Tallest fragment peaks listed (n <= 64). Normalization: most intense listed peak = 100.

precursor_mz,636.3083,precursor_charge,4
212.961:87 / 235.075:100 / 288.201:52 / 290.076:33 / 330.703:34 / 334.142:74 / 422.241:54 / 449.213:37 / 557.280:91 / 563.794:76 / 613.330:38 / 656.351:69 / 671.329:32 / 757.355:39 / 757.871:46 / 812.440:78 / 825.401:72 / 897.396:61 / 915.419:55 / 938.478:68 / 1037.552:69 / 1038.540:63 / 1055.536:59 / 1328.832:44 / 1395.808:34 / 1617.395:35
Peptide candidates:
1. EDRDVAAGTLC(+71.04)DVAGWGVVSHTGR (0.90)
Modified residues: propionamide on C11
Theoretical neutral mass: 2541.2030 Da
Precursor error: +0.4 ppm
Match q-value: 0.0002
From protein: Complement factor D (CFD, Q3T0A3)
Taxon: Bos taurus
Order taken from the database: E1-A7, G8-T9, C11-D12, G15-W16, G17-V18, S20-R24
Assigned peaks: 449.21 is b9-H2O++, 557.28 is y5, 563.79 is y11++, 613.33 is y12++, 656.35 is y6, 757.36 is b7, 757.87 is y14++, 812.44 is y8, 897.40 is b9-H2O, 915.42 is b9, 1055.54 is y10

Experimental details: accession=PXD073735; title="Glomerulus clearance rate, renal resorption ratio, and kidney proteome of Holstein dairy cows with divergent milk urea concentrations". Species of origin: Bos taurus. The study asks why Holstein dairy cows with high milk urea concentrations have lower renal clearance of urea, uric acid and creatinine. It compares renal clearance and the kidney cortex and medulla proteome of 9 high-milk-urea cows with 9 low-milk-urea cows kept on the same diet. Cleaved with trypsin. Acquired on Q Exactive HF.